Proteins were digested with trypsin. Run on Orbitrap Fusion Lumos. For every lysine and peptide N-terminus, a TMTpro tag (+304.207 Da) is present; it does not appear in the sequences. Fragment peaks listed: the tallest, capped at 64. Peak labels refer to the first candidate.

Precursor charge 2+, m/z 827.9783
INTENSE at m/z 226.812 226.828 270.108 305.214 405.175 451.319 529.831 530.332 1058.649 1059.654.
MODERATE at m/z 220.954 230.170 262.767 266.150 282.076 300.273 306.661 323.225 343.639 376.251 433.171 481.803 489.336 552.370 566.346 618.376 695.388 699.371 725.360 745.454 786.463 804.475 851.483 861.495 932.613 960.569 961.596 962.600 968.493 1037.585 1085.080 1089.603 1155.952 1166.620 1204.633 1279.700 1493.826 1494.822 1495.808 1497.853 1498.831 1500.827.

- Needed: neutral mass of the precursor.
  By the relation M = (m/z − 1.00728) × 2, M is 1653.942 Da.

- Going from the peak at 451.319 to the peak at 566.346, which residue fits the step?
  The residue matching the gap of 115.027 is aspartate (D), residue mass 115.027.

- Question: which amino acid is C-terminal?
  Lysine, symbol K.

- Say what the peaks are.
  - 451.319: y1
- 566.346: y2
- 695.388: y3
- 851.483: y5
- 1037.585: y7
- 1166.620: y8
- 1279.700: y9
- 376.251: b1
- 489.336: b2
- 618.376: b3
- 804.475: b5
- 861.495: b6
- 960.569: b7
- 1089.603: b8
- 1204.633: b9
- 786.463: b5-H2O
- 305.214: cleaved tag

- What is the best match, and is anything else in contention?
  #1 ALESVGVEDK [0.99]